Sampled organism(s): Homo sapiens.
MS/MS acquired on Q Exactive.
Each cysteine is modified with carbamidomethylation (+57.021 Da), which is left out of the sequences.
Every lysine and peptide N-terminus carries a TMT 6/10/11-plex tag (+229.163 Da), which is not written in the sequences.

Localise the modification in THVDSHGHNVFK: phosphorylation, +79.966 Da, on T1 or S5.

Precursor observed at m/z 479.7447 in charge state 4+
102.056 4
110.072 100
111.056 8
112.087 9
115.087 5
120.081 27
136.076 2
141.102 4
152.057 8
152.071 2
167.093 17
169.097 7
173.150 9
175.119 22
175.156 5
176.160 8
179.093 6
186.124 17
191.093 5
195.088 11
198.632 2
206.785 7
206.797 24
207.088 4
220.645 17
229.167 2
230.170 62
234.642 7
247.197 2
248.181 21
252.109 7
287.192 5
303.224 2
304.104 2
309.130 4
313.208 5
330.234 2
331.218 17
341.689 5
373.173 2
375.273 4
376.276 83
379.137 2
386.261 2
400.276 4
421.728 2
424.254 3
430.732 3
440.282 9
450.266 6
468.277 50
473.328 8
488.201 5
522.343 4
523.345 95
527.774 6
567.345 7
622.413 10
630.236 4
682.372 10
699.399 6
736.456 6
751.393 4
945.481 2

S5 fits b1 at 331.218, b2 at 468.277 and b4 at 682.372; the alternative, T1, fails to. Answer: S5 (THVDS(ph)HGHNVFK).

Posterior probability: 0.99
Matched peaks: 110.07 (imm. H), 120.08 (imm. F), 167.09 (int HG-CO), 195.09 (int HG), 230.17 (tag ion), 234.64 (b2++), 252.11 (int HN), 303.22 (a1), 309.13 (int GHN), 331.22 (b1), 341.69 (b4++), 376.28 (y1), 440.28 (a2), 450.27 (b2-H2O), 468.28 (b2), 523.35 (y2), 567.35 (b3), 622.41 (y3), 682.37 (b4), 736.46 (y4), 751.39 (b5-H3PO4), 945.48 (b7-H3PO4)